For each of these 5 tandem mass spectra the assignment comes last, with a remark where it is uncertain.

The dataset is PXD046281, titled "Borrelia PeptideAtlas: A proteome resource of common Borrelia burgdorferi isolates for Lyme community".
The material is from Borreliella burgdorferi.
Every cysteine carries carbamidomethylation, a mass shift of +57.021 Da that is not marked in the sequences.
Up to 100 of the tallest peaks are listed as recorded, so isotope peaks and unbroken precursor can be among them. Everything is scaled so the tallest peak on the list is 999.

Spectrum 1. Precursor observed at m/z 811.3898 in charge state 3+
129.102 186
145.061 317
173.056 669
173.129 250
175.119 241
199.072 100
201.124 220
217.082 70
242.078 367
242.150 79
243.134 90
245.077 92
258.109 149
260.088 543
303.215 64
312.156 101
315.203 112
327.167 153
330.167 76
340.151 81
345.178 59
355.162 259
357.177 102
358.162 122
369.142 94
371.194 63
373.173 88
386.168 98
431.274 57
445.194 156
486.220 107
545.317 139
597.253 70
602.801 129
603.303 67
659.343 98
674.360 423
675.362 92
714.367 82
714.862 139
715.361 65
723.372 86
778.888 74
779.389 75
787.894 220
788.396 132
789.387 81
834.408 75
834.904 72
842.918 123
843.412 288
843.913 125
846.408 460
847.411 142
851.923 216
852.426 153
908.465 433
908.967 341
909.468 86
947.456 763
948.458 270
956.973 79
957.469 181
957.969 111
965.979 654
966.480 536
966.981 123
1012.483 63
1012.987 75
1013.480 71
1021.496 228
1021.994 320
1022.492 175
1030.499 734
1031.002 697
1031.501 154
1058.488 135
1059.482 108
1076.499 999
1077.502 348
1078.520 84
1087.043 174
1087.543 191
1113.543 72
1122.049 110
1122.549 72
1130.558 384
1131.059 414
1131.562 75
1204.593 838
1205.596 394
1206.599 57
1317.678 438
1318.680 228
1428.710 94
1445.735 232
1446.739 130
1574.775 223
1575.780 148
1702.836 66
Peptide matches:
1) (+42.01)-ESLEDLQEQLKETGDENQKR picked at isotope +1 (near certain)
Chemical formula: C99H163N29O42 | Neutral mass: 2431.148 Da (M+1 peak)
Peaks accounted for:
  145.061 internal GD-CO
  173.056 internal GD
  173.129 internal SL-CO
  175.119 y1
  201.124 internal SL
  217.082 internal ED-CO
  242.150 internal LQ
  243.134 internal LE
  245.077 internal ED
  258.109 internal QE
  303.215 y2
  312.156 internal SLE-H2O
  330.167 internal SLE
  340.151 internal LED-H2O
  357.177 internal DLQ
  358.162 internal LED
  371.194 internal LQE
  386.168 internal QEQ
  431.274 y3
  445.194 internal SLED
  486.220 internal EDLQ
  545.317 y4
  602.801 y10++
  603.303 y10++ iso1
  659.343 y11++
  674.360 y5
  675.362 y5 iso1
  714.367 y12-H2O++
  714.862 y12-NH3++
  715.361 y12-NH3++ iso1
  723.372 y12++
  778.888 y13-H2O++
  779.389 y13-H2O++ iso1
  787.894 y13++
  788.396 y13++ iso1
  789.387 y6
  842.918 y14-H2O++
  843.412 y14-NH3++
  843.913 y14-NH3++ iso1
  846.408 y7
  847.411 y7 iso1
  851.923 y14++
  852.426 y14++ iso1
  908.465 y15++
  908.967 y15++ iso1
  909.468 y15++ iso2
  947.456 y8
  948.458 y8 iso1
  956.973 y16-H2O++
  957.469 y16-NH3++
  957.969 y16-NH3++ iso1
  965.979 y16++
  966.480 y16++ iso1
  966.981 y16++ iso2
  1021.496 y17-H2O++
  1021.994 y17-NH3++
  1022.492 y17-NH3++ iso1
  1030.499 y17++
  1031.002 y17++ iso1
  1031.501 y17++ iso2
  1058.488 y9-H2O
  1059.482 y9-H2O iso1
  1076.499 y9
  1077.502 y9 iso1
  1078.520 y18-NH3++
  1087.043 y18++
  1087.543 y18++ iso1
  1122.049 y19-NH3++
  1122.549 y19-NH3++ iso1
  1130.558 y19++
  1131.059 y19++ iso1
  1131.562 y19++ iso2
  1204.593 y10
  1205.596 y10 iso1
  1206.599 y10 iso2
  1317.678 y11
  1318.680 y11 iso1
  1428.710 y12-NH3
  1445.735 y12
  1446.739 y12 iso1
  1574.775 y13
  1575.780 y13 iso1
  1702.836 y14

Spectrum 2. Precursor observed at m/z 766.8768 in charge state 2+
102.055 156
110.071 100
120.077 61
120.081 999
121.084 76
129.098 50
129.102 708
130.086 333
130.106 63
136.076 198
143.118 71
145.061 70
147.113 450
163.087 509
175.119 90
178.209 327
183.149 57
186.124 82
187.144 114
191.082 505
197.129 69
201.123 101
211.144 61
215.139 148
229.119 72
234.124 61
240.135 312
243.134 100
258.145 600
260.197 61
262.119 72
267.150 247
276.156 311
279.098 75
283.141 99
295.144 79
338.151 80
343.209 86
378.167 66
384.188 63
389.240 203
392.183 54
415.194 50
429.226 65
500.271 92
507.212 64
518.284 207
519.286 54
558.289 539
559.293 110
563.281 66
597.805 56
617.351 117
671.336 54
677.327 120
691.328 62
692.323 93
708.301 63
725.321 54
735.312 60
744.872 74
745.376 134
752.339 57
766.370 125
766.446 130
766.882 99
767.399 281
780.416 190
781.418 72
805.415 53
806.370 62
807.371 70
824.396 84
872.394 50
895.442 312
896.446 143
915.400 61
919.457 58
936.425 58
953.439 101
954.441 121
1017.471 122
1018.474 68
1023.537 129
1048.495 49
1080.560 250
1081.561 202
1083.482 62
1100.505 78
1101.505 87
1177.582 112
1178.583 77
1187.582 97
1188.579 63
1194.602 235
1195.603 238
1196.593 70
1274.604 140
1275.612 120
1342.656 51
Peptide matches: not identified
Neutral mass: 1531.739 Da

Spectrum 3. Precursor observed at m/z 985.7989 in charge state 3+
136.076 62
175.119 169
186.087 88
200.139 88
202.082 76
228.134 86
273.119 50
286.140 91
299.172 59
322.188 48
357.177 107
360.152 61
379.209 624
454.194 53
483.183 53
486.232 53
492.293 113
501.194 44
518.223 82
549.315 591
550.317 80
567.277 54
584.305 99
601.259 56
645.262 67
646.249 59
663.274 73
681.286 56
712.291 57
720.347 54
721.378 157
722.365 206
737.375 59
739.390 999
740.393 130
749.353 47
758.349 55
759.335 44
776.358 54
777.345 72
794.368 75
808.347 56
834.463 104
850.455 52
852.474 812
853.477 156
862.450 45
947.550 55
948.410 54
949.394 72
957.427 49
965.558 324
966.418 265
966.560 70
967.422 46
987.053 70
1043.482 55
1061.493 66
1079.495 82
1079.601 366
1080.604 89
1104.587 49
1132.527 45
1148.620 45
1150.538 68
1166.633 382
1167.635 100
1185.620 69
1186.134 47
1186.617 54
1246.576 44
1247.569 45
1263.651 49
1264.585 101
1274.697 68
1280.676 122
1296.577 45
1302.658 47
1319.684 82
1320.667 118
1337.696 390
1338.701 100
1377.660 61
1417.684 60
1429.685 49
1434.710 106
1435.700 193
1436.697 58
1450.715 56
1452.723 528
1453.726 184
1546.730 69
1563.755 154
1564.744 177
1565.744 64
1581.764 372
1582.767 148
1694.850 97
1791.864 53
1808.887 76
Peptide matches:
1) ASTGNSYLGDIANLEDGNSN(+0.98)LIWGIGFR (toss-up)
2) ASTGNSYLGDIANLEDGN(+0.98)SNLIWGIGFR (long shot)
3) ASTGNSYLGDIANLEDGNSNLIWGIGFR picked at isotope +1 (long shot)
Neutral mass: 2954.375 Da
Peaks accounted for (top candidate):
  136.076 Imm-Y
  175.119 y1
  228.134 internal GIG
  273.119 internal TGN
  286.140 internal LGD
  299.172 internal IAN
  322.188 y2
  357.177 internal NLE
  360.152 internal STGN
  379.209 y3
  492.293 y4
  501.194 b6-NH3
  518.223 b6
  549.315 y5
  550.317 y5 iso1
  663.274 b7-H2O
  681.286 b7
  776.358 b8-H2O
  777.345 b8-NH3
  794.368 b8
  948.410 b10-H2O
  949.394 b10-NH3
  966.418 b10
  967.422 b10 iso1
  1061.493 b11-H2O
  1079.495 b11
  1132.527 b12-H2O
  1150.538 b12
  1246.576 b13-H2O
  1247.569 b13-H2O iso1
  1264.585 b13
  1377.660 b14

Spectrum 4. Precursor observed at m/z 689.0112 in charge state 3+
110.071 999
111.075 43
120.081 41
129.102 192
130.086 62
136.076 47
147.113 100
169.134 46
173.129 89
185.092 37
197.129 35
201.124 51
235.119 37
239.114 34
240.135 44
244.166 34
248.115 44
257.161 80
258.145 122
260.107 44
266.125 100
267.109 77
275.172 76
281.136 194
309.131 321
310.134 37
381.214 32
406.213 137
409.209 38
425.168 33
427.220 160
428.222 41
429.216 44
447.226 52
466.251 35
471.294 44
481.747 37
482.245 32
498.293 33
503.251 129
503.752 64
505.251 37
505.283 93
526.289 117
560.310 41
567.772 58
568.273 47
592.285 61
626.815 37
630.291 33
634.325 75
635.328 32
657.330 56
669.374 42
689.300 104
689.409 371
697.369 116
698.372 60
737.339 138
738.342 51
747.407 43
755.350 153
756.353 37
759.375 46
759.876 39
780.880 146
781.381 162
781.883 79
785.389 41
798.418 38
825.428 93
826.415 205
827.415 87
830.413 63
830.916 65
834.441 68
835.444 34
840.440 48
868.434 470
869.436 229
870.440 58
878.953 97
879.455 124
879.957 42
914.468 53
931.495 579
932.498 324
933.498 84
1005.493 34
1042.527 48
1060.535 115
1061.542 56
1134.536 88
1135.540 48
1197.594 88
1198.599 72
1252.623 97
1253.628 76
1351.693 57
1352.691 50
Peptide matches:
1) (+42.01)-GAHPVSYLHEPSIEVMQK picked at isotope +1 (near certain)
Chemical formula: C92H142N24O28S | Neutral mass: 2064.012 Da (M+1 peak)
Peaks accounted for:
  110.071 Imm-H
  111.075 Imm-H iso1
  129.102 y1-H2O
  130.086 y1-NH3
  136.076 Imm-Y
  147.113 y1
  257.161 y2-H2O
  258.145 y2-NH3
  275.172 y2
  406.213 y3
  409.209 y7-NH3++
  427.220 internal EPSI
  428.222 internal EPSI iso1
  447.226 internal PVSY
  466.251 y8++
  505.283 y4
  526.289 internal PSIEV
  560.310 internal PVSYL
  634.325 y5
  635.328 y5 iso1
  657.330 internal PSIEVM
  697.369 internal PVSYLH
  698.372 internal PVSYLH iso1
  747.407 y6
  834.441 y7
  835.444 y7 iso1
  878.953 y15++
  879.455 y15++ iso1
  879.957 y15++ iso2
  914.468 y8-NH3
  931.495 y8
  932.498 y8 iso1
  933.498 y8 iso2
  1042.527 y9-H2O
  1060.535 y9
  1061.542 y9 iso1
  1197.594 y10
  1198.599 y10 iso1

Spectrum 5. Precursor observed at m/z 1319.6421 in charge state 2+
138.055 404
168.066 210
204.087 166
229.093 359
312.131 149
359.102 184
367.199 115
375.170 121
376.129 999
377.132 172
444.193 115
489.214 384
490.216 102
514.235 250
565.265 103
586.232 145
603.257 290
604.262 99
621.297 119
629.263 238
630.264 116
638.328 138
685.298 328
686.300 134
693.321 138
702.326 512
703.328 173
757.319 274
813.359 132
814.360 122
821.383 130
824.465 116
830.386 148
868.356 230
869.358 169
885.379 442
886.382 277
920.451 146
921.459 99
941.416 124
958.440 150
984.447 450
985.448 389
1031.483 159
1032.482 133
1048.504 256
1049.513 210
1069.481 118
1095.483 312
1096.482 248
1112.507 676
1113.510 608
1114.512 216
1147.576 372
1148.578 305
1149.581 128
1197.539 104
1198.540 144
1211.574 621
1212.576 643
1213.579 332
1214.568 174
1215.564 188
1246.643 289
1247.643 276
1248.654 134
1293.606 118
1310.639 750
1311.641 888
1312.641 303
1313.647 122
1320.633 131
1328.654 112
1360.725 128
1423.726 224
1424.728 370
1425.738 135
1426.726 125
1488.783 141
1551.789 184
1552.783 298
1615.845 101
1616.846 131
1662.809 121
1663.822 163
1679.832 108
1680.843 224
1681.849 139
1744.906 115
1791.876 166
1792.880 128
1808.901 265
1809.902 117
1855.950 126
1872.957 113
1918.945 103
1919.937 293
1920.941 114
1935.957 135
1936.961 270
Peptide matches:
1) NNM(+15.99)INVQQQQ(+0.98)IVVQVQQDM(+15.99)YGK (likely)
2) NNM(+15.99)INVQQQQIVVQVQQDM(+15.99)YGK picked at isotope +1 (long shot)
The extra dalton could be deamidation or an isotope peak.
Neutral mass: 2637.270 Da
Peaks accounted for (top candidate):
  229.093 b2
  312.131 b3-CH4SO
  359.102 b3-NH3
  367.199 y3
  375.170 internal NM(+15.99)I
  376.129 b3
  377.132 b3 iso1
  489.214 b4
  490.216 b4 iso1
  514.235 y4
  565.265 y5-CH4SO
  586.232 b5-NH3
  603.257 b5
  604.262 b5 iso1
  629.263 y5
  630.264 y5 iso1
  638.328 b6-CH4SO
  685.298 b6-NH3
  686.300 b6-NH3 iso1
  693.321 y6-CH4SO
  702.326 b6
  703.328 b6 iso1
  757.319 y6
  813.359 b7-NH3
  814.360 b7-NH3 iso1
  821.383 y7-CH4SO
  830.386 b7
  868.356 y7-NH3
  869.358 y7-NH3 iso1
  885.379 y7
  886.382 y7 iso1
  920.451 y8-CH4SO
  921.459 y8-CH4SO iso1
  941.416 b8-NH3
  958.440 b8
  984.447 y8
  985.448 y8 iso1
  1048.504 y9-CH4SO
  1049.513 y9-CH4SO iso1
  1069.481 b9-NH3
  1095.483 y9-NH3
  1096.482 y9-NH3 iso1
  1112.507 y9
  1113.510 y9 iso1
  1114.512 y9 iso2
  1147.576 y10-CH4SO
  1148.578 y10-CH4SO iso1
  1149.581 y10-CH4SO iso2
  1197.539 b10-H2O
  1198.540 b10-H2O iso1
  1211.574 y10
  1212.576 y10 iso1
  1213.579 y10 iso2
  1214.568 y10 iso3
  1246.643 y11-CH4SO
  1247.643 y11-CH4SO iso1
  1248.654 y11-CH4SO iso2
  1293.606 y11-NH3
  1310.639 y11
  1311.641 y11 iso1
  1312.641 y11 iso2
  1313.647 y11 iso3
  1423.726 y12
  1424.728 y12 iso1
  1425.738 y12 iso2
  1426.726 y12 iso3
  1488.783 y13-CH4SO
  1552.783 y13
  1616.846 y14-CH4SO
  1662.809 y14-H2O
  1663.822 y14-NH3
  1680.843 y14
  1681.849 y14 iso1
  1744.906 y15-CH4SO
  1791.876 y15-NH3
  1792.880 y15-NH3 iso1
  1808.901 y15
  1809.902 y15 iso1
  1872.957 y16-CH4SO
  1918.945 y16-H2O
  1919.937 y16-NH3
  1920.941 y16-NH3 iso1
  1936.961 y16